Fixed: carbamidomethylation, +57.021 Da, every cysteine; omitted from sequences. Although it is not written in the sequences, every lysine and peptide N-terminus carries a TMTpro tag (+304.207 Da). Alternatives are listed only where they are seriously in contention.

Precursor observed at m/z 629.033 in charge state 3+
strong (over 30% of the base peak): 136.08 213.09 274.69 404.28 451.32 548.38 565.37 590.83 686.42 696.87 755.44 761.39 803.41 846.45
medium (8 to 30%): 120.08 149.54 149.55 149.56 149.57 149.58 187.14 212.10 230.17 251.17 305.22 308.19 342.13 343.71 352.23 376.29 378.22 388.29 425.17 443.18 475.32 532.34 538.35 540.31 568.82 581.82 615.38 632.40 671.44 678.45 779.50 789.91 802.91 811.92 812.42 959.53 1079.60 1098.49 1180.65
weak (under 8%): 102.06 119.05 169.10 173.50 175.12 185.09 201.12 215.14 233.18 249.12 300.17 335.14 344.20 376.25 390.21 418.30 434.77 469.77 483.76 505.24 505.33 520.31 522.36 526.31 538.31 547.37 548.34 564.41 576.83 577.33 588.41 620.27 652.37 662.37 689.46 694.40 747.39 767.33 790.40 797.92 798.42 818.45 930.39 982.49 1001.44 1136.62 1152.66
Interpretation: VPNACLFTINK
Match probability: 0.99
Other possibilities: -
PTMs: only the fixed ones
Formula: C73[13C]14H143N17[15N]4O22S
Calculated mass: 1884.0788 Da
Intensity explained: 31%
Source protein: DNA-directed RNA polymerase II subunit RPB11 (Polr2j, O08740)
Species: Mus musculus
Precursor neutral mass: 1884.077 Da
Order taken from the database: P2-N3
Identified fragments: 120.08 is imm F; 305.22 is intact tag; 376.29 is a1+; 404.28 is b1+; 443.18 is int(PNAC); 451.32 is y1+; 548.34 is y2-NH3+; 565.37 is y2+; 615.38 is b3+; 678.45 is y3+; 686.42 is b4+; 779.50 is y4+; 818.45 is a5+; 846.45 is b5+; 959.53 is b6+

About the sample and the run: The sample originates from Mus musculus. Protein digestion was performed with trypsin. Mass spectrometer Orbitrap Fusion, fragmentation HCD.